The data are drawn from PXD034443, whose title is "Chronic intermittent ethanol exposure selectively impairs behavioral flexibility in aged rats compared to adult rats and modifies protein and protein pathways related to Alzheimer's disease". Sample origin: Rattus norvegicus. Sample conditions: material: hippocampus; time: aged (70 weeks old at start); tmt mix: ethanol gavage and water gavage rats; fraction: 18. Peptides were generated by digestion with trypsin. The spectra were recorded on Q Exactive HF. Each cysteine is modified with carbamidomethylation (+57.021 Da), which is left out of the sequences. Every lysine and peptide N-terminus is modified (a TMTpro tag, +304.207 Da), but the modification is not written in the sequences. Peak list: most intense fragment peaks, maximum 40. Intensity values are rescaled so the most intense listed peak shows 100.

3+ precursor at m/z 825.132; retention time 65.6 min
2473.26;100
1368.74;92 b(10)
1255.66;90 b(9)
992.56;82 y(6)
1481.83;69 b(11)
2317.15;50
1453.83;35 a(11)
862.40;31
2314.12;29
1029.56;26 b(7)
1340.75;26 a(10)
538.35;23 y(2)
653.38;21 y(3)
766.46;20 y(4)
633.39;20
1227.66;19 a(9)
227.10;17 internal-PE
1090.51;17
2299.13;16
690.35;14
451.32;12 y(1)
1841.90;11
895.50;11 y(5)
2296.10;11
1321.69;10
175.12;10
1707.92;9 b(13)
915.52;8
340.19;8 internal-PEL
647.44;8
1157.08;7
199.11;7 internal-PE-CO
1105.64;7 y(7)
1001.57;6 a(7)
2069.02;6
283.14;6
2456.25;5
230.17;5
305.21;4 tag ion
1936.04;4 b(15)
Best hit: SRPASPEPELLPELDSK
How sure: secure, 99%
Other candidates: nothing close
Elemental formula: C97[13C]14H183N23[15N]4O35; Calculated mass: 2472.3721 Da; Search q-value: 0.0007; Taxon: Rattus norvegicus; Observed mass: 2472.374 Da; Residues the ladder does not order: S1-E7, P8-E9